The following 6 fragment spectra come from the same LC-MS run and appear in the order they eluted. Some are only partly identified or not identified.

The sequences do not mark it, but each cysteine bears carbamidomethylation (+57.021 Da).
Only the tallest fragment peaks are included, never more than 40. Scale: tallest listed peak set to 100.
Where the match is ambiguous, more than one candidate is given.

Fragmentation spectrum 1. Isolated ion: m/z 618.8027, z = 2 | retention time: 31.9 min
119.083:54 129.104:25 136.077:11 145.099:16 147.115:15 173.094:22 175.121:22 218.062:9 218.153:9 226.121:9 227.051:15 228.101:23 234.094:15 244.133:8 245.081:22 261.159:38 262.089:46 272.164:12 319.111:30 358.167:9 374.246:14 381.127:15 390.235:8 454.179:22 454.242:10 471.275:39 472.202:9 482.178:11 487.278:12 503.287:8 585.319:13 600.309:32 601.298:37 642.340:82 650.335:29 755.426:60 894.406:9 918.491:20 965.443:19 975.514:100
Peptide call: TCGYLGNPQAR, very strong
Modifications: only the fixed ones; Explained intensity: 54%; Measured neutral mass: 1235.591 Da
Fragment annotation: 175.121 = y1 +R, 471.275 = y4 +PQA, 585.319 = y5 +N, 642.340 = y6 +G, 755.426 = y7 +L, 918.491 = y8 +Y, 975.514 = y9 +G, 262.089 = b2 +TC, 319.111 = b3 +G, 482.178 = b4 +Y, 454.242 = y4-NH3, 234.094 = a2, 454.179 = a4, 218.062 = int(CG), 226.121 = int(PQ), 381.127 = int(CGY), 136.077 = Y immonium

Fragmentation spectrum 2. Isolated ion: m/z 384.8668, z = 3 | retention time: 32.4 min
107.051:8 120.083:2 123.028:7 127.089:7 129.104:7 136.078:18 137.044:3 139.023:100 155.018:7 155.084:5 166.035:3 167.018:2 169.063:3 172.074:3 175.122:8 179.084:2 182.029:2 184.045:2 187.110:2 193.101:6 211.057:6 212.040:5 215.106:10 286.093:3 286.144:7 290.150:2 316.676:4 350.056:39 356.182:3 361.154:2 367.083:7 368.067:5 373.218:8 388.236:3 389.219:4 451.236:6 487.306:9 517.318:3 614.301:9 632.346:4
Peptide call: EGGYLDKVDR as its M+1 isotope, strong
Modifications: none; Explained intensity: 16%; Species: Carnobacterium maltaromaticum; Measured neutral mass: 1151.579 Da (M+1 peak)
Fragment annotation: 175.122 = y1 +R, 290.150 = y2 +D, 389.219 = y3 +V, 517.318 = y4 +K, 632.346 = y5 +D, 316.676 = y5^2, 373.218 = y6^2 +L, 169.063 = b2-H2O, 136.078 = Y immonium

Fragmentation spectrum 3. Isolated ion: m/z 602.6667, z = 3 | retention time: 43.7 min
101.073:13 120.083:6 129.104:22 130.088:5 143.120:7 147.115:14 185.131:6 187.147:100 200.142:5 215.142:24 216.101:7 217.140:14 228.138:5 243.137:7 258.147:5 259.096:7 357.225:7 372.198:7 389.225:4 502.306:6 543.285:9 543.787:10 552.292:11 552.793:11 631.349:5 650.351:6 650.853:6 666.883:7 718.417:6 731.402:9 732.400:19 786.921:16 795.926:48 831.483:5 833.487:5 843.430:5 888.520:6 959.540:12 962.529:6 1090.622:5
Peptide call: TIEEIEKETESQLKK as its M+1 isotope, very strong
Modifications: none; Explained intensity: 63%; Species: Carnobacterium maltaromaticum; Measured neutral mass: 1804.978 Da (M+1 peak)
Fragment annotation: 147.115 = y1 +K, 833.487 = y7, 962.529 = y8 +E, 1090.622 = y9 +K, 666.883 = y11^2 +IE, 731.402 = y12^2 +E, 795.926 = y13^2 +E, 215.142 = b2 +TI, 129.104 = y1-H2O, 130.088 = y1-NH3, 786.921 = y13-H2O^2, 187.147 = a2, 216.101 = int(SQ), 243.137 = int(IE), 258.147 = int(EK), 259.096 = int(EE), 101.073 = Q immonium

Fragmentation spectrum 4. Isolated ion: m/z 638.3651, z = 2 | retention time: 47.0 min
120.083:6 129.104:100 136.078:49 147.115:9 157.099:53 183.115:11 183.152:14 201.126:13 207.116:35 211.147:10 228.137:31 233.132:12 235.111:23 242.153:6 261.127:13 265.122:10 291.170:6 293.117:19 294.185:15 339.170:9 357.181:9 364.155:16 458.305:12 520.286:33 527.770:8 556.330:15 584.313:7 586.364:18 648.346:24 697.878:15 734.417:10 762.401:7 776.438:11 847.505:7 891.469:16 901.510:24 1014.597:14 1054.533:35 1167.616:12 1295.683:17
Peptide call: YPLSEVPVVGSK as its M+1 isotope, very strong
Modifications: none; Explained intensity: 35%; Species: Carnobacterium maltaromaticum; Measured neutral mass: 1274.716 Da (M+1 peak)
Fragment annotation: 147.115 = y1 +K, 291.170 = y3 +GS, 586.364 = y6 +PVV, 901.510 = y9 +SEV, 1014.597 = y10 +L, 556.330 = y11^2 +P, 261.127 = b2 +YP, 129.104 = y1-H2O, 233.132 = a2, 136.078 = Y immonium

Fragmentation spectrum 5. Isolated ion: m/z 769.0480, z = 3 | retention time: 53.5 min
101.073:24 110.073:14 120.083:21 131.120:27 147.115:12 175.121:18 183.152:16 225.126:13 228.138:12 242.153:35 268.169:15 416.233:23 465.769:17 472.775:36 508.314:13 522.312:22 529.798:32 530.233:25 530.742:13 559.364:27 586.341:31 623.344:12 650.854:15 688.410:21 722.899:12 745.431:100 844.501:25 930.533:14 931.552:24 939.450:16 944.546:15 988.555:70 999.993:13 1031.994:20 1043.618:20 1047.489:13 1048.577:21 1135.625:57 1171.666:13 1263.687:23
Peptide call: unassigned
Measured neutral mass: 2304.122 Da

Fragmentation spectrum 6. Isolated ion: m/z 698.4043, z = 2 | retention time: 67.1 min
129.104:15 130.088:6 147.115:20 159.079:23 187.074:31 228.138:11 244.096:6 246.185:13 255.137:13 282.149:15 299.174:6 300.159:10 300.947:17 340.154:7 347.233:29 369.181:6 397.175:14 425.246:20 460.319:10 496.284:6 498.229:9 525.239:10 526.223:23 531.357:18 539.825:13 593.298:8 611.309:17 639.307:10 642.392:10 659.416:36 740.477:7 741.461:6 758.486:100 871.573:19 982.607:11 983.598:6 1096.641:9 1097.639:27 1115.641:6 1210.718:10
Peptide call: DALNE(-h2o)IVQALTVK, strong
Modifications: dehydration on E5; Explained intensity: 70%; Measured neutral mass: 1394.794 Da
Fragment annotation: 147.115 = y1 +K, 246.185 = y2 +V, 347.233 = y3 +T, 460.319 = y4 +L, 531.357 = y5 +A, 659.416 = y6 +Q, 758.486 = y7 +V, 871.573 = y8 +I, 982.607 = y9 +E(-h2o), 1096.641 = y10 +N, 187.074 = b2 +DA, 300.159 = b3 +L, 525.239 = b5 +NE(-h2o), 129.104 = y1-H2O, 130.088 = y1-NH3, 642.392 = y6-NH3, 740.477 = y7-H2O, 741.461 = y7-NH3, 539.825 = y10-H2O^2, 282.149 = b3-H2O, 397.175 = b4-NH3, 159.079 = a2, 228.138 = int(LN), 299.174 = int(ALN)

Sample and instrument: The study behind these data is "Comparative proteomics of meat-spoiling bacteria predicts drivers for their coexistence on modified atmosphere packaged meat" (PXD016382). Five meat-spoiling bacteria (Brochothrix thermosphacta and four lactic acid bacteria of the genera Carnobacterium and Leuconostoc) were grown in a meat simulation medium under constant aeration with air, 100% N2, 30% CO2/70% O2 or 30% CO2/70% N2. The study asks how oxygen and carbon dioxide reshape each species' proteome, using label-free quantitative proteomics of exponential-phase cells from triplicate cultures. Conditions of this sample: material: bacterial cells; medium: meat simulation medium; time: exponential growth phase. Digestion enzyme: trypsin. Tandem mass spectra were obtained on Q Exactive HF-X by means of HCD fragmentation.